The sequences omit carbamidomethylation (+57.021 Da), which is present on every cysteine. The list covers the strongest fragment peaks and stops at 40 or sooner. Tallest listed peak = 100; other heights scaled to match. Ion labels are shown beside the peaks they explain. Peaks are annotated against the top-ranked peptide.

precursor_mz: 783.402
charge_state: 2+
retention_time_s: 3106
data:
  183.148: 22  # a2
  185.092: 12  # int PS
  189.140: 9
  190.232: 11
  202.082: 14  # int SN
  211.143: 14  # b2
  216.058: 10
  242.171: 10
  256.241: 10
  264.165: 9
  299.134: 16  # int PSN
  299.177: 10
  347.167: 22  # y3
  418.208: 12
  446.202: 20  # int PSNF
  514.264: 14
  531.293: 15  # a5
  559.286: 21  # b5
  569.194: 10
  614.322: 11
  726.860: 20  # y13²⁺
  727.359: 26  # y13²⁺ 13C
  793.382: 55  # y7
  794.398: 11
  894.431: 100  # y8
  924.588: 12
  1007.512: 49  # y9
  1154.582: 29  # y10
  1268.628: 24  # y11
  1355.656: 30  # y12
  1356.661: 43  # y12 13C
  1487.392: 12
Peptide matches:
1) LPSNFITGFLEGRN(+0.98) [very strong, 98%]
Share of listed intensity explained: 78%
Bond coverage: 8 of 13
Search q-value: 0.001
Protein match: NADH-ubiquinone oxidoreductase B14 subunit-like protein (CTHT_0023140, G0S4Q3)
Residues: 111-124
Neutral mass: 1564.789 Da
Order not shown by the fragments: G8-E11, G12-N14

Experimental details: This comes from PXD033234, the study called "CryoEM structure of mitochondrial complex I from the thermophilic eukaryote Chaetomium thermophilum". The sample was prepared from Thermochaetoides thermophila. Sample conditions: material: purified mitochondrial complex I. Digestion was done with trypsin. Fragment spectra were generated by HCD and measured on Orbitrap Fusion Lumos.